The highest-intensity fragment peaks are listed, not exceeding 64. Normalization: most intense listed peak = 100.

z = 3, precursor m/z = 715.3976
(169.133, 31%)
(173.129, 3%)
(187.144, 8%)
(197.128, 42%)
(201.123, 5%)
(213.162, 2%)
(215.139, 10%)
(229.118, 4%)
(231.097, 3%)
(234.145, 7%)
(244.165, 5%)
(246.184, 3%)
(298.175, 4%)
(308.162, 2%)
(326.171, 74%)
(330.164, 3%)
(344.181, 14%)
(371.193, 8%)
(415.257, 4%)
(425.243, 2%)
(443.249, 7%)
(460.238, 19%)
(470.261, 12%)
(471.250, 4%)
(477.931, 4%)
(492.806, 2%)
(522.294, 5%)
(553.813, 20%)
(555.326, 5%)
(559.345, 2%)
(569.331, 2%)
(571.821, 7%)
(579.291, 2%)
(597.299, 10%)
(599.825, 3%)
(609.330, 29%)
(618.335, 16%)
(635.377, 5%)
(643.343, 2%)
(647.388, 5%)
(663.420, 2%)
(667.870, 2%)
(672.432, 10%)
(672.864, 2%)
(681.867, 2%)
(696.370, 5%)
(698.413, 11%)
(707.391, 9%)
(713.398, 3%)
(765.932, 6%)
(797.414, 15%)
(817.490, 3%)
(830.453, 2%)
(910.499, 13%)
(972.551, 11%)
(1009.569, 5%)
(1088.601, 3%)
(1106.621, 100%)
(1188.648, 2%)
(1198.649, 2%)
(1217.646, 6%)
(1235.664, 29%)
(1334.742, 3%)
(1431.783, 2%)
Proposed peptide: (carb)-VKLTEVPVEPVLTVHPESK
Probability: 90%
Mods: carbamylation on the N-terminus
Molecular formula: C97H162N24O30
Calculated mass: 2143.1889 Da
Precursor mass error: -8.3 ppm
Protein match: Pinin (PNN, Q9H307)
Species: Homo sapiens
Ion assignments:
  169.133 int(VP-CO)
  173.129 int(TV-CO)
  187.144 int(LT-CO)
  197.128 int(VP)
  201.123 int(TV)
  213.162 int(VL)
  215.139 int(LT)
  229.118 int(EV)
  231.097 int(TE)
  234.145 y2
  308.162 int(EVP-H2O)
  326.171 int(EVP)
  330.164 int(TEV)
  344.181 int(LTE)
  425.243 int(EVPV)
  443.249 int(LTEV)
  460.238 y4
  522.294 int(PVEPV)
  553.813 y10(2+)
  579.291 y5-H2O
  597.299 y5
  609.330 y11-H2O(2+)
  618.335 y11(2+)
  635.377 int(PVEPVL)
  647.388 int(PVLTVH)
  667.870 y12(2+)
  696.370 y6
  707.391 y13-H2O(2+)
  765.932 y14(2+)
  797.414 y7
  830.453 y15(2+)
  910.499 y8
  1009.569 y9
  1088.601 y10-H2O
  1106.621 y10
  1217.646 y11-H2O
  1235.664 y11
  1334.742 y12
  1431.783 y13

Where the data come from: Sample from Homo sapiens. Conditions of this sample: strain: U2OS; treatment: hydroxyurea; time: 2 h; extract: His10-SUMO-2 conjugate purification (denaturing). Fragment ions were generated by HCD.